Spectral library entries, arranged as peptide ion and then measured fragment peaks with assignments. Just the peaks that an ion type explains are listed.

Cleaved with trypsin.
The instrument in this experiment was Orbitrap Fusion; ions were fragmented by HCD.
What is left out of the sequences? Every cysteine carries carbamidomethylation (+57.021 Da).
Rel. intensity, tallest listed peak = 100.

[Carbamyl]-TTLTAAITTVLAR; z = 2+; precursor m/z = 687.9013
173.092 7 int(TA)
175.119 27 y1
185.128 8 int(AI)
187.144 9 int(TL-CO)
197.129 9 int(TL-H2O)
203.102 7 int(TT)
215.139 13 int(TL)
228.098 77 b2-H2O
246.108 17 b2
246.156 19 y2
298.176 15 int(TLT-H2O)
316.185 7 int(TLT)
341.182 43 b3-H2O
359.193 30 b3
359.240 19 y3
442.229 57 b4-H2O
458.307 16 y4
460.240 32 b4
513.266 65 b5-H2O
531.277 17 b5
556.346 11 y11-H2O²⁺
559.355 31 y5
602.313 24 b6
606.867 9 y12-H2O²⁺
660.403 79 y6
678.897 7 precursor-H2O²⁺
715.395 7 b7
773.486 83 y7
844.524 100 y8
915.562 93 y9
1016.610 98 y10
1111.687 7 y11-H2O
1129.690 9 y11
1230.734 7 y12
Posterior probability: 90%

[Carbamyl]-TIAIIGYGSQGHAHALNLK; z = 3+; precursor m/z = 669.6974
129.102 8 y1-H2O
136.076 21 Y immonium
145.061 4 b1
147.113 10 y1
157.133 7 int(IA-CO)
185.128 5 int(IA)
199.180 8 int(II-CO)
227.175 5 int(II)
240.134 57 b2-H2O
258.145 24 b2
260.196 7 y2
329.182 100 b3
374.240 9 y3
442.266 32 b4
487.321 4 y4
558.362 7 y5
588.322 6 y11²⁺
616.829 17 y12²⁺
695.420 10 y6
698.360 17 y13²⁺
726.870 63 y14²⁺
727.371 68 y14²⁺ iso1
766.459 4 y7
774.408 6 y15-H2O²⁺
774.902 7 y15-NH3²⁺
783.412 52 y15²⁺
783.913 58 y15²⁺ iso1
839.954 9 y16²⁺
875.473 10 y17²⁺
875.972 17 y17²⁺ iso1
960.538 5 y9
1175.626 4 y11
1232.646 5 y12
Posterior probability: 90%